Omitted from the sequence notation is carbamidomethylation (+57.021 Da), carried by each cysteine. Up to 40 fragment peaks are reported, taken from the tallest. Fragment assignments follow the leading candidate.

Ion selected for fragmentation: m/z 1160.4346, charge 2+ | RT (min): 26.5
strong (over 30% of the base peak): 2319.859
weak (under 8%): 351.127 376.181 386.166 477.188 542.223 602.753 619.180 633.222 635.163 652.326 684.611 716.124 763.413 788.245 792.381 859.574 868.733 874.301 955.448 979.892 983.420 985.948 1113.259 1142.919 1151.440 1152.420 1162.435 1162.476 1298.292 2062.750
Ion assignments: 376.181 (y3 +NDK), 652.326 (y5 +YL), 2062.750 (y17), 386.166 (b3 +EQQ), 633.222 (b5 +CS), 788.245 (b7-NH3), 874.301 (b8-H2O), 2319.859 (p)
Best candidate: EQQCSDGSDEENCEYLNDK [0.90]
Formula: C89H134N26O43S2; Mass error: +0.3 ppm; Explained intensity: 75%; Backbone bonds with an ion: 5 of 18; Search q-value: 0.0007; Measured neutral mass: 2318.855 Da; Order taken from the database: E1-Q2, C4-S5, D6-E14, Y15-L16, N17-K19

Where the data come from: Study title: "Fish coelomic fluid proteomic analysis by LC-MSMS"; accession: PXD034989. The protease here was trypsin. Acquisition instrument: timsTOF Pro.